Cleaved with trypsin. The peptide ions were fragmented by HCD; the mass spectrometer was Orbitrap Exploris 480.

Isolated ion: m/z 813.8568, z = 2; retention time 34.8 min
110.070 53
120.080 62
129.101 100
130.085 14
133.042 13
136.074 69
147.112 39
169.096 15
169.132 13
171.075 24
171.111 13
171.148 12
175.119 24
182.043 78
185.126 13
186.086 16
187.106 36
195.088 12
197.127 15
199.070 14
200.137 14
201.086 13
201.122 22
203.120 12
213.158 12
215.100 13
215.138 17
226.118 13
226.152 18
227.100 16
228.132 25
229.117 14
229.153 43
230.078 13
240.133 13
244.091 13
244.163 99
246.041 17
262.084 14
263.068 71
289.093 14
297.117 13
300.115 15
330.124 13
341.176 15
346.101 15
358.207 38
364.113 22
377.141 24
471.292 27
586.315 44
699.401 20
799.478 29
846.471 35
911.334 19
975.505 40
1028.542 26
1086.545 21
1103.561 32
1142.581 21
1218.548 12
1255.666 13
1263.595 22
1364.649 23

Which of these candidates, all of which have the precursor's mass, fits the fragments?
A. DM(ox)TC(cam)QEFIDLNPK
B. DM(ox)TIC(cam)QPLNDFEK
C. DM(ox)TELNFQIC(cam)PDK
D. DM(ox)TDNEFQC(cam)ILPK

Answer: A
Matching the b and y ions to the spectrum gives 13 for A, 5 for B, 5 for C and 6 for D.

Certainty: 99%
Ion assignments: 120.08 = imm(F) | 129.10 = y1-18 | 130.09 = y1-17 | 133.04 = imm(C(cam)) | 147.11 = y1 | 199.07 = b2-64 | 226.15 = y2-18 | 244.16 = y2 | 263.07 = b2 | 300.12 = b3-64 | 341.18 = y3-17 | 346.10 = b3-18 | 358.21 = y3 | 364.11 = b3 | 471.29 = y4 | 586.32 = y5 | 699.40 = y6 | 846.47 = y7 | 975.51 = y8 | 1086.55 = y9-17 | 1103.56 = y9 | 1263.60 = y10 | 1364.65 = y11